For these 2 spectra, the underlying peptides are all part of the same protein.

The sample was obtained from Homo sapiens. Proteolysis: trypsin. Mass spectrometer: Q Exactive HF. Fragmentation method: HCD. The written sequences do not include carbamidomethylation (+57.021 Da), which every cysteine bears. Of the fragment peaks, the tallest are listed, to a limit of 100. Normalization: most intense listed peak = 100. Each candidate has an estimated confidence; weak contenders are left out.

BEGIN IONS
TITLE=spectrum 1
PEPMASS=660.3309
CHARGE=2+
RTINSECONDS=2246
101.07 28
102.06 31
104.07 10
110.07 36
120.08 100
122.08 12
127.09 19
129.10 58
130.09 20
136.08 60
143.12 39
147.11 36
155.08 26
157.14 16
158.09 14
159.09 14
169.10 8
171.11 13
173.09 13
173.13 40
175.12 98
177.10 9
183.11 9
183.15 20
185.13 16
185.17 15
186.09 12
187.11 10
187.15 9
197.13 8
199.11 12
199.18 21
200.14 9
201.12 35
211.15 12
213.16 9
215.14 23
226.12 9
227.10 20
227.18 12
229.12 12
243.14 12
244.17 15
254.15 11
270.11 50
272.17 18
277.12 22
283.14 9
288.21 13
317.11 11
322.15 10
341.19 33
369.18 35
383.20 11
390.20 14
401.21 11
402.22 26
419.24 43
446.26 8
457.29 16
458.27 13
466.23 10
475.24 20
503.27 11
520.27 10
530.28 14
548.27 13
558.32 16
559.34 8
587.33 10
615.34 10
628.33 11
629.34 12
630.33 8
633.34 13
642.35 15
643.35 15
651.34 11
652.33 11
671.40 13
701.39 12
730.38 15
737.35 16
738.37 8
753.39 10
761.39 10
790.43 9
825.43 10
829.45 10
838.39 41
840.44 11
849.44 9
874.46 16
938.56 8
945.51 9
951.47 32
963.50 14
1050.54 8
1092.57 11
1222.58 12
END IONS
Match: PGDVITFDNWR
How sure: 0.99
Identified fragments:
175.12: y1
475.24: y3
737.35: y5
838.39: y6
951.47: y7
1050.54: y8
1222.58: y10
155.08: b2
270.11: b3
369.18: b4
730.38: b7
158.09: y1-NH3
127.09: a2
120.08: F immonium
159.09: W immonium

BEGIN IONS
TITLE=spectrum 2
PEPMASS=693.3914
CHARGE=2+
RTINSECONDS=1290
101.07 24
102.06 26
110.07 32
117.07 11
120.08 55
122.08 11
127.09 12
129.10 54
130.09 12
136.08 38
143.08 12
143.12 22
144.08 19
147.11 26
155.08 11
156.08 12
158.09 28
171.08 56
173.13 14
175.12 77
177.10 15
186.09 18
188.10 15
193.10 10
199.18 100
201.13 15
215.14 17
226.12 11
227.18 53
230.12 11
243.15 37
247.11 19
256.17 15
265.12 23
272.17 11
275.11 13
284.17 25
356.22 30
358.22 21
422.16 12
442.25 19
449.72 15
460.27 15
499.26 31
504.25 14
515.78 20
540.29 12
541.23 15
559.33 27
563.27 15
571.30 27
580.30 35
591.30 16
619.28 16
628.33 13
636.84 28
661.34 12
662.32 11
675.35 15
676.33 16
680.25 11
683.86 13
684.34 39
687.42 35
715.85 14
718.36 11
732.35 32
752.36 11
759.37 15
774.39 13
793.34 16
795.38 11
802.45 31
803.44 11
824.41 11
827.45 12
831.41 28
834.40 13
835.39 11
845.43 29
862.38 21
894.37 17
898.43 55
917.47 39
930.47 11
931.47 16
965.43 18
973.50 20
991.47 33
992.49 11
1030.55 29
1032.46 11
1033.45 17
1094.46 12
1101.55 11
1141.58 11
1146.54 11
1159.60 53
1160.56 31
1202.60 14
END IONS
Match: IIELDDKGQ[+0.9840]VVR
How sure: 0.90
Identified fragments:
175.12: y1
559.33: y5
687.42: y6
802.45: y7
917.47: y8
1030.55: y9
515.78: y9++
1159.60: y10
580.30: y10++
636.84: y11++
227.18: b2
356.22: b3
827.45: b7
158.09: y1-NH3
1141.58: y10-H2O
571.30: y10-H2O++
628.33: y11-NH3++
199.18: a2
102.06: E immonium

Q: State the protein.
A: Gamma-butyrobetaine dioxygenase (BBOX1, O75936).

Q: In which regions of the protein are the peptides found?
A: IIELDDKGQVVR (277-288), PGDVITFDNWR (334-344).

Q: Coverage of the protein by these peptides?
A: Coverage by residue: 23 of 387 (6%).